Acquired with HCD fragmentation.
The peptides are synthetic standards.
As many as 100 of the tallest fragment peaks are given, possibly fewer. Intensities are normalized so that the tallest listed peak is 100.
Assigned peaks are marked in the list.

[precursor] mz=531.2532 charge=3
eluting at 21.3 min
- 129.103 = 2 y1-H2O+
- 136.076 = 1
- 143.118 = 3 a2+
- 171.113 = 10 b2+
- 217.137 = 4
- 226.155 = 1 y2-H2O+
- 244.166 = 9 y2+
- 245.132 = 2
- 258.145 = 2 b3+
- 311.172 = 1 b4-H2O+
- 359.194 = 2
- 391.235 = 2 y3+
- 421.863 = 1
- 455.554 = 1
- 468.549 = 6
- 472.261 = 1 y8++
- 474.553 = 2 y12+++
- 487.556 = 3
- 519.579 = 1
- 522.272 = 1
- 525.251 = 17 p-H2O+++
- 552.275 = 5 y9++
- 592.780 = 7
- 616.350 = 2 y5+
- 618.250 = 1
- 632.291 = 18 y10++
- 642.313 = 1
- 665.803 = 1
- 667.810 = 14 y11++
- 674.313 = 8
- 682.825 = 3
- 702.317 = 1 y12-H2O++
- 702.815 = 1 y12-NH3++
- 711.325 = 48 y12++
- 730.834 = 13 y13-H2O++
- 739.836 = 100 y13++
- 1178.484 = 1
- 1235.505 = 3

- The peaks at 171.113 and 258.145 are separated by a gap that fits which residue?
  Here the gap is 87.032, a match for serine (S) with its residue mass of 87.032.

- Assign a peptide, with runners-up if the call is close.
  LGSAC[+57.0215]C[+57.0215]GRNPQFPK - 0.99